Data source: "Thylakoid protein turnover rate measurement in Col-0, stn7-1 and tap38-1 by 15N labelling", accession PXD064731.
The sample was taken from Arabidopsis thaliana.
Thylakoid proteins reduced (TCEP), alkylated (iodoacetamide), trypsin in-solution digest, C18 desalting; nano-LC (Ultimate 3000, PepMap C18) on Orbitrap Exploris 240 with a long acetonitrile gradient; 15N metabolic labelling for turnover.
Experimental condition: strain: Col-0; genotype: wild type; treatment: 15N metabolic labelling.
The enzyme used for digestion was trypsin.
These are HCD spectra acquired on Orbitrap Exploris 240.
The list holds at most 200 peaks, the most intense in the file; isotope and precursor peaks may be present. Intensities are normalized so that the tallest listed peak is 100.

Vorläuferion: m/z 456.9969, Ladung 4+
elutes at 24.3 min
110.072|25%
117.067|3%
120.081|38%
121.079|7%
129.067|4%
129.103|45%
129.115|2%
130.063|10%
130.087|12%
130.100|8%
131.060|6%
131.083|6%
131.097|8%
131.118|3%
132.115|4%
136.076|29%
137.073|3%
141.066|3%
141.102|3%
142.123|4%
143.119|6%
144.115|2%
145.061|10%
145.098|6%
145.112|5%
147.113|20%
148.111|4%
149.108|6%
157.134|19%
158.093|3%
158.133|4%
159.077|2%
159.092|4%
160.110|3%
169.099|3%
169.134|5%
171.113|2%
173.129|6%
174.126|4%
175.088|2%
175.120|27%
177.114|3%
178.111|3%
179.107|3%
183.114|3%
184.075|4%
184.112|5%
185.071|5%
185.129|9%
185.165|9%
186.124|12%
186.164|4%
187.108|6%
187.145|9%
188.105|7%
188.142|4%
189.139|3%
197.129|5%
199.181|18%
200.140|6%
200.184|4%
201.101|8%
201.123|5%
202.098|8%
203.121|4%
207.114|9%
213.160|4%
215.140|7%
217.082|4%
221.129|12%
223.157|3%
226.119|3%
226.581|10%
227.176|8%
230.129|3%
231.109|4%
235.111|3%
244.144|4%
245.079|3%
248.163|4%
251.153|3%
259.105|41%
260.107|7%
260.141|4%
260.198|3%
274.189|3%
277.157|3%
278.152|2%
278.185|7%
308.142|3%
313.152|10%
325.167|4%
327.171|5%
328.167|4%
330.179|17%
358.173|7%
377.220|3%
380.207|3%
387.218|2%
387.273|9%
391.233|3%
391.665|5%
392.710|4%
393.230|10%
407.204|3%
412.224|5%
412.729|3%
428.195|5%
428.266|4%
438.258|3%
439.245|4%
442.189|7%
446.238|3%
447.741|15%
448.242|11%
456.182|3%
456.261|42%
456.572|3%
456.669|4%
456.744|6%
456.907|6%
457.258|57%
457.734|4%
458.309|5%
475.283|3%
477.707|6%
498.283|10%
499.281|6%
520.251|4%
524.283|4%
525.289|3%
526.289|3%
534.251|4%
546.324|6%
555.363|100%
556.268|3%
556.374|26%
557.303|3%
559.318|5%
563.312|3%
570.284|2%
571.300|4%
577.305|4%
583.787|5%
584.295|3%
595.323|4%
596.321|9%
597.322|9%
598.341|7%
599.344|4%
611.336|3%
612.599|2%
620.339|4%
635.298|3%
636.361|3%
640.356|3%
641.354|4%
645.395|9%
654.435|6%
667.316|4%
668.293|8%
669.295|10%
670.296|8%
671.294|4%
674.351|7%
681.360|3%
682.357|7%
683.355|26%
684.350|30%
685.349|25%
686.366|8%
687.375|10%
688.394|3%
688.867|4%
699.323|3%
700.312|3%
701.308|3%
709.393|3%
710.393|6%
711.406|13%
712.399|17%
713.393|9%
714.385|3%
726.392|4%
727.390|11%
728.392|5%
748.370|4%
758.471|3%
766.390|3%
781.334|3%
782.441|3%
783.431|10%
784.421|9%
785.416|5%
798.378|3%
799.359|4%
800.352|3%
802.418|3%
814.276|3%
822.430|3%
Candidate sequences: {"LTAYHESGHAIVALNTK": "probable"}
PTMs: none | Formula: C81H129N23O25 | Precursor mass error: +3.0 ppm | Share of listed intensity explained: 13% | Cleavages seen: 11 of 16 | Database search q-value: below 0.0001 | Observed mass: 1823.958 Da | Order not fixed by the main ion series: A3-Y4, S7-A10, L14-N15
Peak assignments:
ion	m/z
immonium H	110.072
y1-H2O	129.103
y1-NH3	130.087
immonium Y	136.076
y1	147.113
a2	187.145
b2-H2O	197.129
b2	215.140
y2	248.163
b6^2+	358.173
y4	475.283
b10^2+	534.251
y5	546.324
y16^3+	571.300
y12-H2O^2+	611.336
y12^2+	620.339
y6	645.395
y13^2+	688.867
y7	758.471